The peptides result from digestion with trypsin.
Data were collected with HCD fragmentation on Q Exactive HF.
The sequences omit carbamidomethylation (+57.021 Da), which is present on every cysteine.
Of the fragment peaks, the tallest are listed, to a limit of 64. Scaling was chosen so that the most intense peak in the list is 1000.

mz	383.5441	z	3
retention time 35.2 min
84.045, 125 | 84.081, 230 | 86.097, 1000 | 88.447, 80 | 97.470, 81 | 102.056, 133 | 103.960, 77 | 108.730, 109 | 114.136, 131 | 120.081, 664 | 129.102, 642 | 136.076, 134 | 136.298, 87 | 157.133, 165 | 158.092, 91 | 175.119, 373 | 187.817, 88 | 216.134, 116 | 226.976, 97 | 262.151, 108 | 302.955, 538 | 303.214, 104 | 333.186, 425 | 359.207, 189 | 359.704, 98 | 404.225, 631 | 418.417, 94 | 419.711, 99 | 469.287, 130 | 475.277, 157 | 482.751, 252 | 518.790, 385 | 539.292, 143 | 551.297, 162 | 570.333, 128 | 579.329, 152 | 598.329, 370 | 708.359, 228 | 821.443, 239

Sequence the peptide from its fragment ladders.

The precursor has m/z 383.5441 and charge 3+, which gives a neutral mass of 1147.610 Da.

The y ladder begins at 19.018 (water plus a proton) and is read from the C-terminus:
y1 175.119: +156.101 = R
y2 262.151: +87.032 = S
y3 333.186: +71.035 = A
y4 404.225: +71.039 = A
y5 551.297: +147.072 = F
From the final y ion to the whole peptide (MH+): 597.32 = an unresolved gap

b-ion ladder, read starting at the N-terminus, from a single proton (1.007):
b ion 469.287: +468.280 = an unresolved gap
b ion 598.329: +129.042 = E

Partial sequence: {468.280}EFAASR.

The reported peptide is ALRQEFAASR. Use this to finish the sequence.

ALRQ accounts for the 468.280 gap (calc. 468.281).
Its calculated mass is 1147.610 Da, and the precursor gives 1147.610.

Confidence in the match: near certain
Assigned peaks: [(175.119, "y1"), (262.151, "y2"), (333.186, "y3"), (404.225, "y4"), (551.297, "y5"), (482.751, "y8^2"), (539.292, "y9^2"), (469.287, "b4"), (598.329, "b5"), (158.092, "y1-NH3"), (157.133, "a2"), (570.333, "a5"), (84.045, "imm E-H2O"), (86.097, "imm L/I"), (102.056, "imm E"), (120.081, "imm F")]